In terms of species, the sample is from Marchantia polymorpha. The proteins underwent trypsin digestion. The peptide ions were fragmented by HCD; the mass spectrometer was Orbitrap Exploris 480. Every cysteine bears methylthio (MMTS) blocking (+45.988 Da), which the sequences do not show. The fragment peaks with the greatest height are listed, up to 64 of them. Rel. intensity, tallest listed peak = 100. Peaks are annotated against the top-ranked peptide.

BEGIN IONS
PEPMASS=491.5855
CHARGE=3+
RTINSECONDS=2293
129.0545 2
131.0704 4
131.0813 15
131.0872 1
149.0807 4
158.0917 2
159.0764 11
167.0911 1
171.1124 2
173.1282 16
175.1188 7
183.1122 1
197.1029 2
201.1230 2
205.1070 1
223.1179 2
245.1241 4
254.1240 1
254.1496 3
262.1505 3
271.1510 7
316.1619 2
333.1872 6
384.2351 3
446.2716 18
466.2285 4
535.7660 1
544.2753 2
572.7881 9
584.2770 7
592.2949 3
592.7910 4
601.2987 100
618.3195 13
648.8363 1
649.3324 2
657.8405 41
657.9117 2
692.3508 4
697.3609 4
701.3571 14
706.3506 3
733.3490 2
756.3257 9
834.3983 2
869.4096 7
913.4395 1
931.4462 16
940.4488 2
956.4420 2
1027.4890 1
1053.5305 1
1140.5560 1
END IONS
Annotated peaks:
a2+: 131.0813
y1-NH3+: 158.0917
b2+: 159.0764
internal LG: 171.1124
internal SL-CO: 173.1282
y1+: 175.1188
internal SL-H2O: 183.1122
internal SL: 201.1230
y2-NH3+: 245.1241
b3-H2O+: 254.1496
y2+: 262.1505
internal GGR: 271.1510
y3-NH3+: 316.1619
y3+: 333.1872
internal LGGR: 384.2351
y4+: 446.2716
y9++: 466.2285
y10-NH3++: 535.7660
y10++: 544.2753
y11++: 572.7881
y12-H2O++: 592.2949
y12-NH3++: 592.7910
y12++: 601.2987
y6+: 618.3195
y13-H2O++: 648.8363
y13-NH3++: 649.3324
y13++: 657.8405
y14-H2O++: 692.3508
y14++: 701.3571
y7+: 733.3490
y8+: 834.3983
y9-H2O+: 913.4395
y9+: 931.4462
b12+: 1140.5560
Top hit: ASLGGRPTDGDLASR (0.99)
Modifications: none
Formula: C59H101N21O23
Explained intensity: 85%
Cleavages seen: 13 of 14
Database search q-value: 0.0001
Organism: Marchantia polymorpha